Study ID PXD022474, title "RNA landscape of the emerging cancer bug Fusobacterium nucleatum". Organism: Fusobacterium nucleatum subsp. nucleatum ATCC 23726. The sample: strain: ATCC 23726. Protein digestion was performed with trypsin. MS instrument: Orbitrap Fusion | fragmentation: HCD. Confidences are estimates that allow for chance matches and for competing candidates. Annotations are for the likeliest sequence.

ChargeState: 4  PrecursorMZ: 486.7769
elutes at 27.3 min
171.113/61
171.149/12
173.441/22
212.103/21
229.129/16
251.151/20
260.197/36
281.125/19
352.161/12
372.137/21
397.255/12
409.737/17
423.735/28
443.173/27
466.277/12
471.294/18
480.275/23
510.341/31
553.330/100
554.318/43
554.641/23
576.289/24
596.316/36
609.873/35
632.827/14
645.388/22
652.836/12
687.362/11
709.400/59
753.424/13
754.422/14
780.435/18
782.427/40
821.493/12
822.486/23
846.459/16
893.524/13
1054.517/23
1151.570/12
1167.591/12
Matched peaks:
260.197 y2
397.255 y3
510.341 y4
821.493 y7
553.330 y10^2+
609.873 y11^2+
645.388 y12^2+
782.427 y15^2+
171.113 b2
212.103 int PGG
372.137 int PGGC(cam)
443.173 int PGGC(cam)A
Assignment: VALPGGC(cam)AIGARPVDLHLK (almost certain)
Modified residues: carbamidomethylation on C7; Chemical formula: C86H146N26O23S; Calculated mass: 1943.0775 Da; Matched intensity: 43%; Backbone bonds with an ion: 9 of 18; From protein: UDP-N-acetylglucosamine 1-carboxyvinyltransferase (murA, Q8RIQ1); Residues: 112-130; Protein's organism: Fusobacterium nucleatum; Measured neutral mass: 1943.078 Da; Stretches of unproven order: V1-A2, L3-P4, G5-C7, G10-R12, P13-D15, L18-K19